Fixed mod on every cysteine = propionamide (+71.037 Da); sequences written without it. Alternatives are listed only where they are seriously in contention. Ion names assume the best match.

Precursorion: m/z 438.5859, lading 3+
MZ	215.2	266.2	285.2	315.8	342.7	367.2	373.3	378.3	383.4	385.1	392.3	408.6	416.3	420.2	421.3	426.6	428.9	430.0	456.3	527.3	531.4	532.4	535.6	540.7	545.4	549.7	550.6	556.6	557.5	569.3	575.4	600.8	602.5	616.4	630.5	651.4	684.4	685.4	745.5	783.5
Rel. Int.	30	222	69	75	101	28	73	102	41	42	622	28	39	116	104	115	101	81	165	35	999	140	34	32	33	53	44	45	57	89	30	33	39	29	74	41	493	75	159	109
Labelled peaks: y5 (531.4); y5++ (266.2); y6 +V (630.5); y6++ (315.8); y7 +D (745.5); y7++ (373.3); b4 (456.3); b5 +L (569.3); b6 +D (684.4); b6++ (342.7); b7 +V (783.5); b7++ (392.3); y4-H2O (416.3); b3-H2O (367.2); y5 M+1 (532.4); b6 M+1 (685.4)
Proposed peptides:
#1 RIDALDVPSTVK (90%)
Theoretical neutral mass: 1312.7351 Da | Error: +0.6 ppm | Backbone bonds with an ion: 4 of 11 | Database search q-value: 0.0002 | Precursor neutral mass: 1312.736 Da

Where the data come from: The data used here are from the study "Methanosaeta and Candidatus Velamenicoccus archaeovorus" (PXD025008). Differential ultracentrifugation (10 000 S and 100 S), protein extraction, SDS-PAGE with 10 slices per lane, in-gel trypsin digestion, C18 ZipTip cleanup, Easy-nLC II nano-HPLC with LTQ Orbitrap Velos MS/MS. The sample: run type: fraction series; organism: Methanosaeta and Candidatus Velamenicoccus archaeovorus (enrichment culture); material: cells; medium: methanogenic medium with limonene as carbon source; extract: 10 000 S pellet (10kS cells); fraction: gel slice 02. Protease for the digest: trypsin. Which instrument and fragmentation? LTQ Orbitrap Velos and CID. MS2 resolution: low (0.5 m/z tolerance).